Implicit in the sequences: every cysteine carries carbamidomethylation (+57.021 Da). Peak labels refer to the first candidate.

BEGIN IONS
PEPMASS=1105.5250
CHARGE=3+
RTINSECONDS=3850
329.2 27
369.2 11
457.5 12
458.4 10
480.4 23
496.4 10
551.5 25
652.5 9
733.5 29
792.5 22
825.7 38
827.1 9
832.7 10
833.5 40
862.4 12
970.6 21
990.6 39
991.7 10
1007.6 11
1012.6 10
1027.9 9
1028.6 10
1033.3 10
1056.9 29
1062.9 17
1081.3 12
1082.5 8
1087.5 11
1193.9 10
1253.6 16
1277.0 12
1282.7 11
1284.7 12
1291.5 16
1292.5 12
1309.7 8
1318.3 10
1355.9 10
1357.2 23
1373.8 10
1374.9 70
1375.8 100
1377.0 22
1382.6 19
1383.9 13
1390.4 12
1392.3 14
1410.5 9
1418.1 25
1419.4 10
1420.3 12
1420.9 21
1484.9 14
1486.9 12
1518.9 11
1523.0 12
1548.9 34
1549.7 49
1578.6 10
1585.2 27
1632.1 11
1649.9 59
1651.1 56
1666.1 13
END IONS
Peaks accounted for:
y6	733.5
y7	862.4
y10	1282.7
y15(2+)	970.6
y22(2+)	1382.6
y23(2+)	1418.1
y26(2+)	1578.6
b5	480.4
b6	551.5
b8	792.5
b13	1374.9
b15	1649.9
b15(2+)	825.7
b19(2+)	1081.3
b22(2+)	1291.5
b23(2+)	1355.9
b24(2+)	1420.3
b26(2+)	1548.9
b26(3+)	1033.3
b27(3+)	1056.9
y8-18 or b18-18(2+)	1007.6
Candidate sequences:
1) SALAHALQSSRHDCDLLREQYEEEQEAK at M+1 | uncertain, 40%
2) SALAHALQSSRHDCDLLREQ[+0.9840]YEEEQEAK | outside chance, 25%
3) SALAHALQ[+0.9840]SSRHDCDLLREQYEEEQEAK | outside chance, 10%
4) SALAHALQSSR[+0.9840]HDCDLLREQYEEEQEAK | outside chance, 5%
Source protein: Myosin-1 (Myh1, Q5SX40)
Protein positions: 1334-1361
Taxon: Mus musculus

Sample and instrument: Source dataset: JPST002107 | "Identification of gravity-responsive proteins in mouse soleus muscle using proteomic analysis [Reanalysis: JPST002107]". Origin (species): Mus musculus. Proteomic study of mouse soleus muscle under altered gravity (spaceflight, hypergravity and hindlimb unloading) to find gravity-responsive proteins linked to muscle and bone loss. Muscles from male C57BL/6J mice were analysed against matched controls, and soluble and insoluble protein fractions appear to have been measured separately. Peptides were generated by digestion with trypsin. Note that the data were acquired on LTQ Orbitrap Elite with CID fragmentation. Fragments were measured at unit resolution, so match them within 0.5 m/z.